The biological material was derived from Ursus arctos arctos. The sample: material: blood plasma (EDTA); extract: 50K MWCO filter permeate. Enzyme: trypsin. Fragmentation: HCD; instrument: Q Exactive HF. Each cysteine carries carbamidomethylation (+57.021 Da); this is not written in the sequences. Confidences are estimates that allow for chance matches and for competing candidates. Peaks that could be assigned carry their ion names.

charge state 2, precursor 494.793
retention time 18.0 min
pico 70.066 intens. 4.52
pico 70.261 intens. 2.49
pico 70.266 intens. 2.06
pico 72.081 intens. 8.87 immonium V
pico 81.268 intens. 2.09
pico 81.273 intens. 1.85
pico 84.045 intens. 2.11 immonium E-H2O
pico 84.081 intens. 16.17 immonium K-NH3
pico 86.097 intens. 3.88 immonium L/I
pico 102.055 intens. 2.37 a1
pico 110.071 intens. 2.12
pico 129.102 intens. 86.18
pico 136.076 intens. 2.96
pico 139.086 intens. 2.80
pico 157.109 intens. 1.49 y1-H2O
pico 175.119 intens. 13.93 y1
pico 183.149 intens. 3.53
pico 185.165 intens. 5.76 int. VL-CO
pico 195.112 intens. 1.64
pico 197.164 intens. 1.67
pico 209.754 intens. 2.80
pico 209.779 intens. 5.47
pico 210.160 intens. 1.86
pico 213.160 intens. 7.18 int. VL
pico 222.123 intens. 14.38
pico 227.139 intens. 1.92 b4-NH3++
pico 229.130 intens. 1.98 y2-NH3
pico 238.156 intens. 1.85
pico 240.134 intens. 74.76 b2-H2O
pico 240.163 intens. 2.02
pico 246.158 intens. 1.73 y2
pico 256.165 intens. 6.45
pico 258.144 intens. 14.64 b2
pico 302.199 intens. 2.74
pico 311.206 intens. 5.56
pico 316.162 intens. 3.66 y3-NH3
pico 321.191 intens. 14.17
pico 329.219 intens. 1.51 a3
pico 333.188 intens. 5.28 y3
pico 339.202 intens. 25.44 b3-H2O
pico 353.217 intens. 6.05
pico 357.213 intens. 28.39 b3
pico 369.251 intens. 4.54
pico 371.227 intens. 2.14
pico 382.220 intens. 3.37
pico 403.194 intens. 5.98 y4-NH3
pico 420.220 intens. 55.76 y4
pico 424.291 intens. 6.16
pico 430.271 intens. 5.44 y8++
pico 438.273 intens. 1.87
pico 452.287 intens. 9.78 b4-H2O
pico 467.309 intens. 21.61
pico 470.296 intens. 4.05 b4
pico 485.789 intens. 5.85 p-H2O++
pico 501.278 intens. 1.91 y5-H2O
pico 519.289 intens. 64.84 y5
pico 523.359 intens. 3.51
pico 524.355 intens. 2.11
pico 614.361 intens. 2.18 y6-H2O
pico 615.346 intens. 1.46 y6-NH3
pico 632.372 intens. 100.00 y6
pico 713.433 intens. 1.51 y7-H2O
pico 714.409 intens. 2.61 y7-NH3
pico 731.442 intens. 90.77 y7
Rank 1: EKVLVSSAR
How sure: secure, 99%
Mods: none; Chemical formula: C42H77N13O14; Theoretical neutral mass: 987.5713 Da; Matched intensity: 72%; Cleavages seen: 8 of 8; Precursor neutral mass: 987.571 Da; Residues whose order the peaks leave open: none